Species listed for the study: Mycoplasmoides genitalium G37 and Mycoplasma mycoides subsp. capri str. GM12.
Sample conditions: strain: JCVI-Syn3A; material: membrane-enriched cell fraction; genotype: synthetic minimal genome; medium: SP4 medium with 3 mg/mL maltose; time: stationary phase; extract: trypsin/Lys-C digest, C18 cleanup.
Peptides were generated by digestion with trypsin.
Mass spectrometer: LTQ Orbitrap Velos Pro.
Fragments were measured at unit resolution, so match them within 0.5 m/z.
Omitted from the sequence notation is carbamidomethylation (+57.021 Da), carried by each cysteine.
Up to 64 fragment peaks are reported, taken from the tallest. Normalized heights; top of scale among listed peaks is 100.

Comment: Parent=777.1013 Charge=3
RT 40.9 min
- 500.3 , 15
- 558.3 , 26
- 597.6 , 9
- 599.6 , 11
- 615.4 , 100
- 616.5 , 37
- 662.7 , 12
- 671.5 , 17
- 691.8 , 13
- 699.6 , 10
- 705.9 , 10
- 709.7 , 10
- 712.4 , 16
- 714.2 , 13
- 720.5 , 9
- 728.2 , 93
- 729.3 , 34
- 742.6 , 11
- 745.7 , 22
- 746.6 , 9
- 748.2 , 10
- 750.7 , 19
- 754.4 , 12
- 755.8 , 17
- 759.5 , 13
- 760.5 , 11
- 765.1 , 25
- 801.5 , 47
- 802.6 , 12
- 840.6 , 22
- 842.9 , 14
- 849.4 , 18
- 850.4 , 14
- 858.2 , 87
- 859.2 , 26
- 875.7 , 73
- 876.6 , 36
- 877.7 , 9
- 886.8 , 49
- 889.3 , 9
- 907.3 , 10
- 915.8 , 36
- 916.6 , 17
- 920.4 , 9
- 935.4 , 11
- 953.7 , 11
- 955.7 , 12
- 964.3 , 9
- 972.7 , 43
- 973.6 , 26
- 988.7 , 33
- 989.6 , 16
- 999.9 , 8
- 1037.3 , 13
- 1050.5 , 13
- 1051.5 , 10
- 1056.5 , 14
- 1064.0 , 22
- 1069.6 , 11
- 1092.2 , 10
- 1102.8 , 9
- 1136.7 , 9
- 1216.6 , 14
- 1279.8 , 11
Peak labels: 500.3 (b5), 558.3 (y6), 615.4 (y7), 616.5 (y7 iso1), 671.5 (b13^2), 712.4 (b7), 728.2 (b14^2 or y8), 745.7 (y15^2), 801.5 (b15^2), 840.6 (b8), 858.2 (b16^2), 875.7 (y9), 876.6 (y9 iso1), 886.8 (b17^2), 915.8 (y18^2), 935.4 (b18^2), 972.7 (y19^2), 988.7 (y10), 989.6 (y10 iso1), 1050.5 (b10), 1051.5 (b10 iso1), 1064.0 (b21^2), 1092.2 (b22^2), 1279.8 (y13)
Matches:
* SGIKNPDKPIGSFLFLGPTGVGK	99%
Elemental formula: C108H173N27O30
Mass error: -0.9 ppm
Bond coverage: 13 of 22
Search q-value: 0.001
Residues whose order the peaks leave open: S1-K4, P6-D7, P9-I10, G11-F13, T19-V21